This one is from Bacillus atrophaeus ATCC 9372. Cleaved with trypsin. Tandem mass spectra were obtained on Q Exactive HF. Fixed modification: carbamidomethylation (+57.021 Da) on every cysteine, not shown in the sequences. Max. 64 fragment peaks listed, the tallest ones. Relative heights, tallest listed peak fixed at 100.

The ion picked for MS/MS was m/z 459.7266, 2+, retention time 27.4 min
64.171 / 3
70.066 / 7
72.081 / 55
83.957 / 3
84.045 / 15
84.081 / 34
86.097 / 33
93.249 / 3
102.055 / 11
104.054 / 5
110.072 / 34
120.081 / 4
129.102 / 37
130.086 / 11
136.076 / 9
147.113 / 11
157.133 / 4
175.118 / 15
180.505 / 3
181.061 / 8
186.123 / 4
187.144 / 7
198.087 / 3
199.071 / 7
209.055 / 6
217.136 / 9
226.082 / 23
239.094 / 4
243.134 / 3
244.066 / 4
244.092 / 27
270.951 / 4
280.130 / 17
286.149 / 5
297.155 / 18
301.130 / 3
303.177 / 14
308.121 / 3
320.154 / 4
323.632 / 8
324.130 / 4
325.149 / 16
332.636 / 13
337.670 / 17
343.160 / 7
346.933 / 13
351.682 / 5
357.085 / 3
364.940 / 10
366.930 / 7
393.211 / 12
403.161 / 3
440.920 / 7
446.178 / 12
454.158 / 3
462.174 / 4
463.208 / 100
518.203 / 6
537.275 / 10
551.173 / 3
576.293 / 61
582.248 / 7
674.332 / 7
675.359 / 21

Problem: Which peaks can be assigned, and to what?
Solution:
  72.08 imm(V)
  84.05 imm(E-H2O)
  86.10 imm(L/I)
  102.06 a1
  175.12 y1
  226.08 b2-H2O
  244.09 b2
  286.15 y2-NH3
  303.18 y2
  325.15 b3-H2O
  343.16 b3
  446.18 y3-NH3
  463.21 y3
  576.29 y4
  675.36 y5

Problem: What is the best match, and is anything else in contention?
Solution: ENVICQR
Reliability: 0.99

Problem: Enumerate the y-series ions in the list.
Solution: y1, y2, y3, y4 and y5.

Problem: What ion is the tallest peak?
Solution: That's y3 at m/z 463.208, in other words the last 3 residues (CQR), charge 1+.

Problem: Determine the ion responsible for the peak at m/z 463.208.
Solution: The peak at m/z 463.208 is y3: the last 3 residues (CQR), charge 1+.